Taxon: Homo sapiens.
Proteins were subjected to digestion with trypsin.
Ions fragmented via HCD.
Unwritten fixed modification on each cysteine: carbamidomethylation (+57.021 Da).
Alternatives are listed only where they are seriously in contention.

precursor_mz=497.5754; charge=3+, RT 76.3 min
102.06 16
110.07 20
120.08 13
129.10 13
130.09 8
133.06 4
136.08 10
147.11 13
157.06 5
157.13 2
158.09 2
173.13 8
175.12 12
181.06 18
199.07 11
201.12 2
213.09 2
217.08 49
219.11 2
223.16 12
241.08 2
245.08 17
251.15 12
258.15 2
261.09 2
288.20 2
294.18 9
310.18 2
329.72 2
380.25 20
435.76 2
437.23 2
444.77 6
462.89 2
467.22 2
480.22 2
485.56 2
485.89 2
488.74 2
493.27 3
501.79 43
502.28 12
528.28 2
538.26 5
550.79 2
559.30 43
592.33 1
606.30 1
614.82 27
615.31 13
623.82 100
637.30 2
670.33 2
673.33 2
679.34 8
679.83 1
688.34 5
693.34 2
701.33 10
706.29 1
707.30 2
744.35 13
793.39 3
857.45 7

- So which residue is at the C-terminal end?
  Arginine, symbol R.

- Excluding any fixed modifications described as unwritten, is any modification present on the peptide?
  Nope.

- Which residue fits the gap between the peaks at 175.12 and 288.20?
  Delta = 113.08; match: leucine or isoleucine (L/I) (residue mass 113.08).

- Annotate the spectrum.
  y1 +R 175.12, y2 +L 288.20, y5²⁺ +RTL 329.72, y6²⁺ +T 380.25, y7²⁺ +E 444.77, y8²⁺ +N 501.79, y9²⁺ +D 559.30, y10²⁺ +E 623.82, y11²⁺ +E 688.34, b2 +DE 245.08, y1-NH3 158.09, y7-H2O²⁺ 435.76, y8-NH3²⁺ 493.27, y9-NH3²⁺ 550.79, y10-H2O²⁺ 614.82, y10-NH3²⁺ 615.31, y11-H2O²⁺ 679.34, y11-NH3²⁺ 679.83, a2 217.08, Imm-E 102.06

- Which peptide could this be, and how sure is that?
  DEEDNETRTLLR [almost certain, 99%]

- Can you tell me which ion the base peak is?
  The peak at m/z 623.82 is the ion y10²⁺, which here means the last 10 residues (EDNETRTLLR), charge 2+.

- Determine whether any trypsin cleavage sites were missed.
  Total missed: 1 (after R8).